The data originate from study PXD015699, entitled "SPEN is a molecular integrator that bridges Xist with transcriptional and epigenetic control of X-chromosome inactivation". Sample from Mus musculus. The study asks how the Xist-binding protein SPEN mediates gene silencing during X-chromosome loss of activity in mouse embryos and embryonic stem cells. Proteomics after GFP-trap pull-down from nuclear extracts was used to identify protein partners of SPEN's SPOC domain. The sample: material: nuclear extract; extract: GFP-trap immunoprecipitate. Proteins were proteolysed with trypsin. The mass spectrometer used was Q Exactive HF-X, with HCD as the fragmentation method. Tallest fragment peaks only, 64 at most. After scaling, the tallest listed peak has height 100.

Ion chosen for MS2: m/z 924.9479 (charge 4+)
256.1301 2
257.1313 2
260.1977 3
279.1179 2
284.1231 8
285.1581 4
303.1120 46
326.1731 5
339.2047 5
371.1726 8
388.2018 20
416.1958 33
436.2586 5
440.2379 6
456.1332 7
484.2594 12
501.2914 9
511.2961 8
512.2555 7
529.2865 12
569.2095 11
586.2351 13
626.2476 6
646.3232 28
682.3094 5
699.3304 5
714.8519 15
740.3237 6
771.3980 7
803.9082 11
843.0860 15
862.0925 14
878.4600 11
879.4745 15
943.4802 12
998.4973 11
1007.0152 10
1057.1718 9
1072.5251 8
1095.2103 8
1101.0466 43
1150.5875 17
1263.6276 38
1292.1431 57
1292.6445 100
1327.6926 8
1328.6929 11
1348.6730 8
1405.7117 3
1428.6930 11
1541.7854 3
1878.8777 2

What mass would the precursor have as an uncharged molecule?
3695.762 Da, calculated as (m/z − 1.00728) × 4.

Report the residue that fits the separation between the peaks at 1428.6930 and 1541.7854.
Difference 113.0924, in line with leucine or isoleucine (L/I) (residue mass 113.0841).

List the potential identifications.
GMNLLGGDENLGPEVGMQETLLHPGEEPRDGGHLK 0.99

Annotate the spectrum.
260.1977 [y2]; 511.2961 [y5]; 879.4745 [y8]; 440.2379 [y8^2+]; 646.3232 [y12^2+]; 1428.6930 [y13]; 714.8519 [y13^2+]; 1541.7854 [y14]; 771.3980 [y14^2+]; 878.4600 [y16^2+]; 1007.0152 [y18^2+]; 1072.5251 [y19^2+]; 1101.0466 [y20^2+]; 1150.5875 [y21^2+]; 1263.6276 [y23^2+]; 1292.1431 [y24^2+]; 1348.6730 [y25^2+]; 1405.7117 [y26^2+]; 303.1120 [b3]; 416.1958 [b4]; 529.2865 [b5]; 998.4973 [y18-NH3^2+]; 512.2555 [b5-NH3]; 388.2018 [a4]; 284.1231 [internal-GPE]; 285.1581 [internal-NLG]; 326.1731 [internal-PEV]; 1292.6445 [y24^2+ M+1]

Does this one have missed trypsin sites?
After R29; 1 in total.